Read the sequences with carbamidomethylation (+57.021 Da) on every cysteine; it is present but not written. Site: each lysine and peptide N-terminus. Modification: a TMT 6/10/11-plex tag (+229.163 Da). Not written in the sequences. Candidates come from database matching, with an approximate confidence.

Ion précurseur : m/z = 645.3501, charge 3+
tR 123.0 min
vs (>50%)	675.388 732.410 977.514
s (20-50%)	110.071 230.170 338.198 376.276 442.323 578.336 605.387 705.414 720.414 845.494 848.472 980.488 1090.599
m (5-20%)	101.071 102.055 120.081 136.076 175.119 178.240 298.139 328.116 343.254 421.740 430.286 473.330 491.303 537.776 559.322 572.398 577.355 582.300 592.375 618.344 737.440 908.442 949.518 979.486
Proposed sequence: SIFQHLAFSDVDVAR (near certain)
Modifications: only the fixed ones | Elemental formula: C85[13C]4H137N22[15N]O25 | Intensity explained: 22% | Backbone bonds with an ion: 8 of 14 | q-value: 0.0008 | Protein: Kallikrein B1 (KLKB1, A0ABI7X684) | Residues: 218-232 | Residues the ladder does not order: S1-I2, F8-D10, V11-A14
Assigned peaks:
m/z 101.071: immonium Q
m/z 110.071: immonium H
m/z 120.081: immonium F
m/z 175.119: y1
m/z 230.170: intact tag
m/z 421.740: b5(2+)
m/z 430.286: b2
m/z 559.322: y5
m/z 577.355: b3
m/z 705.414: b4
m/z 908.442: y8
m/z 979.486: y9

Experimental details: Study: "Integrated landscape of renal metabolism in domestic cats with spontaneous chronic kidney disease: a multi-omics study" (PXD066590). Taxon: Felis catus. Recorded for this sample: material: kidney medulla. Cleavage enzyme: trypsin. MS instrument: Orbitrap Fusion Lumos.